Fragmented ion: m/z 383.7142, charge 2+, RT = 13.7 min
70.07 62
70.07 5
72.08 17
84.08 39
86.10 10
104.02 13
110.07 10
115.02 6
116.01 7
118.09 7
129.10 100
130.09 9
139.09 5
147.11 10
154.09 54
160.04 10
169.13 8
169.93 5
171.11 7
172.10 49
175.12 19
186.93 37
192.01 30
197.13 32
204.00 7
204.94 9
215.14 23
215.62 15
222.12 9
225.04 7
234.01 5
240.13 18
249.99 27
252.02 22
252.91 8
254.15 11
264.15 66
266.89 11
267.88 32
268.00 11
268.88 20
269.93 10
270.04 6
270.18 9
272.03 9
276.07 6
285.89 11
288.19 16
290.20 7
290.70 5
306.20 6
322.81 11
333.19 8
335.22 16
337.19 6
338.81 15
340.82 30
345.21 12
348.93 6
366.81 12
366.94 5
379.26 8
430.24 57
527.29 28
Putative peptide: [Gln->pyro-Glu]-QKPPTGR (confidence 85%)
Elemental formula: C33H55N11O10
Mass error: +0.7 ppm
Intensity explained: 28%
Bonds covered: 4 of 6
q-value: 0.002
Protein's organism: Mus musculus
Observed mass: 765.414 Da
What each peak is: 175.12 y1, 333.19 y3, 430.24 y4, 215.62 y4++, 527.29 y5, 264.15 y5++, 240.13 b2, 337.19 b3, 222.12 b2-H2O, 70.07 Imm-P, 84.08 Imm-K-NH3

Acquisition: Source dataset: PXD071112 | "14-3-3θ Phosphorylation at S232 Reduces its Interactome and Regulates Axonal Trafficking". The sample was prepared from Mus musculus. The sample: material: cerebral cortex; genotype: 14-3-3θ S232A knock-in; sex: male; time: 3 months of age; extract: anti-14-3-3θ immunoprecipitation. Enzyme used for proteolysis: trypsin. MS/MS on LTQ Orbitrap Velos, fragmentation by HCD.